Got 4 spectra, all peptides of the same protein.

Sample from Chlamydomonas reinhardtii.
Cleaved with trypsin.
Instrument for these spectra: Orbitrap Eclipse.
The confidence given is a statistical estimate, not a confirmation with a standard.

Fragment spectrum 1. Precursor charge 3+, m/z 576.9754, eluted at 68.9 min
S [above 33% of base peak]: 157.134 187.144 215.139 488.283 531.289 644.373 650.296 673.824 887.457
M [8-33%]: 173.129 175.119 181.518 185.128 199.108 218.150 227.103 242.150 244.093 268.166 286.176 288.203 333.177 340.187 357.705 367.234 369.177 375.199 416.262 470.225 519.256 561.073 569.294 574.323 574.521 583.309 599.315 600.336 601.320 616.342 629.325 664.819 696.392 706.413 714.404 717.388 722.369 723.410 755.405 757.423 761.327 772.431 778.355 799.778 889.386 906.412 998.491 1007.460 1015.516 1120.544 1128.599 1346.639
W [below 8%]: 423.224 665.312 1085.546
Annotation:
- 175.119: y1
- 288.203: y2
- 416.262: y3
- 531.289: y4
- 644.373: y5
- 772.431: y6
- 887.457: y7
- 1015.516: y8
- 1128.599: y9
- 722.369: y12++
- 215.139: b2
- 286.176: b3
- 601.320: b6
- 714.404: b7
- 1085.546: b10
- 755.405: y6-NH3
- 998.491: y8-NH3
- 268.166: b3-H2O
- 470.225: b5-H2O
- 583.309: b6-H2O
- 696.392: b7-H2O
- 187.144: a2
- 157.134: int(IA-CO)
- 185.128: int(IA)
- 242.150: int(LQ)
- 244.093: int(QD)
First choice: TIADSLLQDQIDQLR (confidence 0.99)

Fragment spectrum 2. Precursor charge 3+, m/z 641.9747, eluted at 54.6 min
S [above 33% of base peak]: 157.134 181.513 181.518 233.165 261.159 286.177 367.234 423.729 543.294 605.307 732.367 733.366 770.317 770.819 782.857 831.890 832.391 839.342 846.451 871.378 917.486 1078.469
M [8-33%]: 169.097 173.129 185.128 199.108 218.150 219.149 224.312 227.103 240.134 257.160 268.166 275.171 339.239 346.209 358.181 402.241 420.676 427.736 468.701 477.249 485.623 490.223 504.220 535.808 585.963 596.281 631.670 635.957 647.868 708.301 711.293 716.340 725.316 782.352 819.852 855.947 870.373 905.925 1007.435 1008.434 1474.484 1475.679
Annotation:
- 275.171: y2
- 346.209: y3
- 477.249: y4
- 605.307: y5
- 733.366: y6
- 846.451: y7
- 423.729: y7++
- 917.486: y8
- 543.294: y10++
- 839.342: b7
- 468.701: b8++
- 1007.435: b9
- 504.220: b9++
- 1078.469: b10
- 596.281: b11++
- 257.160: y2-H2O
- 716.340: y6-NH3
- 240.134: int(PAA)
- 1008.434: b9 isotope
First choice: MKMDAFDPAALQQMAQK (confidence 0.99)

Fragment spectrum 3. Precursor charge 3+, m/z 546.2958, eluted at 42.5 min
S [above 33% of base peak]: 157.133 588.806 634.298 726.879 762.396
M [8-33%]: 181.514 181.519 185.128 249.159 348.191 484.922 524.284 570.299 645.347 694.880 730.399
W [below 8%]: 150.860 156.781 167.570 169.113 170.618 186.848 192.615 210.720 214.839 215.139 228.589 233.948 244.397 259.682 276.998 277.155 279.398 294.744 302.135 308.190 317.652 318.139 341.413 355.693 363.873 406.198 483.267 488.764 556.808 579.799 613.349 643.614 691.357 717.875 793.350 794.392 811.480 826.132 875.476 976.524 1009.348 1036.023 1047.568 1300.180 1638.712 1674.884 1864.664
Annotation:
- 634.298: y6
- 317.652: y6++
- 976.524: y9
- 488.764: y9++
- 1047.568: y10
- 524.284: y10++
- 588.806: y11++
- 645.347: y12++
- 726.879: y13++
- 484.922: y13+++
- 185.128: b2
- 348.191: b3
- 762.396: b7
- 483.267: y5-CH4SO
- 570.299: y6-CH4SO
- 811.480: y8-CH4SO
- 556.808: y11-CH4SO++
- 579.799: y11-H2O++
- 613.349: y12-CH4SO++
- 694.880: y13-CH4SO++
- 717.875: y13-H2O++
- 157.133: a2
- 215.139: int(TL)
- 249.159: int(YL-CO)
- 277.155: int(YL)
- 302.135: int(EAT)
- 406.198: int(YLE)
First choice: LAYLEATLKSPAM[+15.9949]GR (confidence 0.99)

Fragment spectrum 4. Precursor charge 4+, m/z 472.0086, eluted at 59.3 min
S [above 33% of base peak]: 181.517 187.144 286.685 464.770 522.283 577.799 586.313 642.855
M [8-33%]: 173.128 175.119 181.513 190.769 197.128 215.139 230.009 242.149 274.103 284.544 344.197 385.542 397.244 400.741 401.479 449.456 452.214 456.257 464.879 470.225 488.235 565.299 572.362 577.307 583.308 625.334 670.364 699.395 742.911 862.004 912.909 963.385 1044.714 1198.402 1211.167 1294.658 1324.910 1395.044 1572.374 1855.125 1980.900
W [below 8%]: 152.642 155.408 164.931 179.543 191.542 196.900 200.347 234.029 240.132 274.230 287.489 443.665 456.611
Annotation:
- 175.119: y1
- 572.362: y4
- 286.685: y4++
- 344.197: y5++
- 400.741: y6++
- 464.770: y7++
- 522.283: y8++
- 586.313: y9++
- 642.855: y10++
- 699.395: y11++
- 742.911: y12++
- 215.139: b2
- 488.235: b5
- 670.364: y5-NH3
- 456.257: y7-NH3++
- 577.307: y9-H2O++
- 577.799: y9-NH3++
- 197.128: b2-H2O
- 470.225: b5-H2O
- 583.308: b6-H2O
- 187.144: a2
- 242.149: int(LQ)
- 274.103: int(ADS)
First choice: TIADSLLQDQIDQLRR (confidence 0.99)

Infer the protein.
Uncharacterized protein (CHLRE_03g161550v5, A8IFZ1).

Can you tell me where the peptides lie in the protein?
TIADSLLQDQIDQLR (44-58), TIADSLLQDQIDQLRR (44-59), MKMDAFDPAALQQMAQK (860-876), LAYLEATLKSPAMGR (877-891).

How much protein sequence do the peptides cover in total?
48 out of 1122 residues (4%).